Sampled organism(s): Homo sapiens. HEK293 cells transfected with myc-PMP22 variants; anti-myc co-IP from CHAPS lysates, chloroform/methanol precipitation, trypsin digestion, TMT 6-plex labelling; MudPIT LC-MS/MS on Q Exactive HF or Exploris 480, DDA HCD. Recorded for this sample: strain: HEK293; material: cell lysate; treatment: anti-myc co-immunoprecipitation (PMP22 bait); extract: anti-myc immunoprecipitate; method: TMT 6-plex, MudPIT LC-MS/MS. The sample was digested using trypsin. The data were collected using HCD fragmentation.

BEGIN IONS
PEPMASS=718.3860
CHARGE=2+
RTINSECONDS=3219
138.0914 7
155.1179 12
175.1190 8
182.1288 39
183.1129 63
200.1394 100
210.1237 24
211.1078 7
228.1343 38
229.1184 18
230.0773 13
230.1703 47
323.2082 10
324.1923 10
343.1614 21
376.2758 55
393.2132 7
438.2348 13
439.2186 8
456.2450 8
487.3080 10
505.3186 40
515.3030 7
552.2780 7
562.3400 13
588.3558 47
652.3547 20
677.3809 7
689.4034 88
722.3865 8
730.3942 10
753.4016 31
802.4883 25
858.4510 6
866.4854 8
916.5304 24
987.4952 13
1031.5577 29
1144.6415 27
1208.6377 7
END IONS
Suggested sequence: QVLDNLTM(+15.99)EK(+229.16)
Chance of being right: 0.99
Formula: C58[13C]4H107N14[15N]O21S | Monoisotopic mass: 1434.7591 Da | Mass error: -1.2 ppm | Bond coverage: 7 of 9 | From protein: Keratin, type I cytoskeletal 9 (KRT9, P35527) | Location: 262-271 | Organism: Homo sapiens | Observed mass: 1434.757 Da
Peak annotations:
200.1394,a2
210.1237,b2-H2O
211.1078,b2-NH3
228.1343,b2
229.1184,internal LD
230.0773,internal DN
230.1703,cleaved tag
323.2082,b3-H2O
324.1923,b3-NH3
343.1614,internal LDN
376.2758,y1
438.2348,b4-H2O
439.2186,b4-NH3
456.2450,b4
487.3080,y2-H2O
505.3186,y2
552.2780,b5-H2O
588.3558,y3-CH4SO
652.3547,y3
689.4034,y4-CH4SO
753.4016,y4
802.4883,y5-CH4SO
866.4854,y5
916.5304,y6-CH4SO
1031.5577,y7-CH4SO
1144.6415,y8-CH4SO
1208.6377,y8